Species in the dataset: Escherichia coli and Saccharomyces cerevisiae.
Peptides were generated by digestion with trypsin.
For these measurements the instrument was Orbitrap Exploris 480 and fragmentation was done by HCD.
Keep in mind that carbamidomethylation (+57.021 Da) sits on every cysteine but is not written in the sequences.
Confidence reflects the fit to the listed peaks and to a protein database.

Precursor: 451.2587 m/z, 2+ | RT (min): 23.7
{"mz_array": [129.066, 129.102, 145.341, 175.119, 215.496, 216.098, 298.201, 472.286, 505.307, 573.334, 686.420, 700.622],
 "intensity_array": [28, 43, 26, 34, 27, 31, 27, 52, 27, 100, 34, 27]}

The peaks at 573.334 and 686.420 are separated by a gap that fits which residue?
The residue matching the gap of 113.086 is leucine or isoleucine (L/I), residue mass 113.084.

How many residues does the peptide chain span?
9 residues in total.

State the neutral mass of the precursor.
In daltons, 900.503, from (m/z − 1.00728) × 2.

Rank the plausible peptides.
1) AGSLTSPLR 99%

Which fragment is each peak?
* 175.119 = y1
* 472.286 = y4
* 573.334 = y5
* 686.420 = y6
* 129.066 = b2
* 216.098 = b3

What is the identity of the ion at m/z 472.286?
The identity of the m/z 472.286 peak is y4: the last 4 residues (SPLR), charge 1+.

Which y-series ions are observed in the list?
y1, y4, y5 and y6.

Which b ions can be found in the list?
b2 and b3.